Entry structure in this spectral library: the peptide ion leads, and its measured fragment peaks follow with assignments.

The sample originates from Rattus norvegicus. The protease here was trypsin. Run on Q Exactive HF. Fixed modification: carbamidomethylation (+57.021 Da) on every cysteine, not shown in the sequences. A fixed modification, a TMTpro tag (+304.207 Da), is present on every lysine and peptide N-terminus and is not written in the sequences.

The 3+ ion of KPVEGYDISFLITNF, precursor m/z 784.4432
110.071[5]
120.081[49] <Imm-F>
136.076[12] <Imm-Y>
159.092[4]
201.123[4] <internal-IS>
216.098[11] <internal-TN>
230.170[6]
263.103[5] <y2-NH3>
280.129[5] <y2>
305.214[6] <whole tag>
323.225[4]
348.257[9]
388.289[6]
451.320[23]
548.373[7]
564.403[4]
709.422[5]
713.435[4]
736.381[6]
737.517[15] <b1>
840.461[6]
849.466[4]
933.638[11] <b3>
1008.550[4]
1062.681[15] <b4>
1119.703[15] <b5>
1242.676[5]
1254.769[5] <a6>
1282.766[20] <b6>
1397.793[100] <b7>
1482.885[4] <a8>
1510.877[38] <b8>
1569.914[6] <a9>
1579.898[98] <b9-H2O>
1597.909[85] <b9>
1698.977[8]
1716.982[14] <a10>
1726.967[52] <b10-H2O>
1744.977[24] <b10>
1858.064[10] <b11>
Reliability: near certain, 99%

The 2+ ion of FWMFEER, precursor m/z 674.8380
110.071[6]
112.087[2] <Imm-R-NH3>
116.071[3]
120.081[12] <Imm-F>
136.076[3]
158.092[5] <y1-NH3>
159.092[6] <Imm-W>
175.119[27] <y1>
230.170[4]
269.125[3]
277.118[2]
287.135[3] <y2-NH3>
304.162[24] <y2>
305.215[4] <whole tag>
318.127[2]
424.288[4] <a1>
452.283[11] <b1>
563.246[3] <y4-NH3>
580.273[4] <y4>
610.368[2] <a2>
638.362[12] <b2>
711.313[5] <y5>
741.408[3] <a3>
769.403[16] <b3>
880.366[2] <y6-NH3>
888.476[3] <a4>
897.393[9] <y6>
916.471[7] <b4>
1044.459[4]
1045.517[6] <b5>
1101.483[3]
1116.495[3]
1119.506[6]
1170.507[9]
1175.523[23]
1188.533[90]
1191.543[33]
1193.549[100]
1219.538[18]
1348.668[45] <parent>
Reliability: near certain, 99%

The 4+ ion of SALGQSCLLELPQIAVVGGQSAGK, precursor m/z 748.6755
120.081[12]
186.087[20] <internal-GQ>
226.119[50] <internal-PQ>
243.134[12] <internal-LE>
339.203[37] <internal-LPQ>
424.252[8]
451.320[24] <y1>
463.284[22] <b2>
508.341[100] <y2>
509.308[30] <internal-PQIAV>
576.368[69] <b3>
579.379[53] <y3>
608.377[15] <internal-PQIAVV>
633.389[39] <b4>
650.416[15]
666.411[54] <y4>
761.448[81] <b5>
766.405[15]
819.473[36]
830.469[35] <b6-H2O>
848.480[45] <b6>
851.491[21] <y6>
865.505[10]
899.491[38]
908.512[71] <y7>
917.501[44]
976.543[10]
990.500[30] <b7-H2O>
1007.581[44] <y8>
1008.509[53] <b7>
1030.585[43]
1106.650[17] <y9>
1121.595[59] <b8>
1177.687[17] <y10>
1234.679[26] <b9>
1363.722[30] <b10>
1476.806[21] <b11>
1515.882[22] <y13>
2086.881[10]
2243.000[16]
Reliability: near certain, 99%